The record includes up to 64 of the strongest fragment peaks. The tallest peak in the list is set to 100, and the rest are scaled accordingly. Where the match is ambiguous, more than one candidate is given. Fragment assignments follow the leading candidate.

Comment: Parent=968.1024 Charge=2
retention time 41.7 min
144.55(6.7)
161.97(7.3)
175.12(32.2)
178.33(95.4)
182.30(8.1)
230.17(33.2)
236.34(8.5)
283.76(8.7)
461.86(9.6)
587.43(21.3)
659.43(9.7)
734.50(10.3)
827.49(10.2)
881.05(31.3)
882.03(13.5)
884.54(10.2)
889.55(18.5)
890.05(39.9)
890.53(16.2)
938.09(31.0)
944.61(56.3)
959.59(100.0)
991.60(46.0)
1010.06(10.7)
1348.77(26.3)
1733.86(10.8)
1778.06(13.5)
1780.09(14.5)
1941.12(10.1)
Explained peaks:
mz,ion
175.12,y1
944.61,y6
1348.77,y10
587.43,b1
734.50,b2
991.60,b5
881.05,b10++
959.59,parent-NH3++
230.17,tag ion
Candidate peptides:
#1 (+229.16)-K(+229.16)FAADAVK(+229.16)LER: strong
Calculated monoisotopic mass: 1934.1922 Da
Mass error: -1.0 ppm
Share of listed intensity explained: 50%
Bond coverage: 4 of 10
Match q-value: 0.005
Neutral mass: 1934.190 Da
Residues whose order the peaks leave open: A3-D5, A6-E10

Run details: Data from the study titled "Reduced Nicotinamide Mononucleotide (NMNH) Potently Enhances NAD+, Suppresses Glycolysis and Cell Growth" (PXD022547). The sample was obtained from Homo sapiens. Sample conditions: material: cultured cells. Proteolysis was carried out with trypsin. The mass spectrometer used was Orbitrap Fusion Lumos, with HCD as the fragmentation method.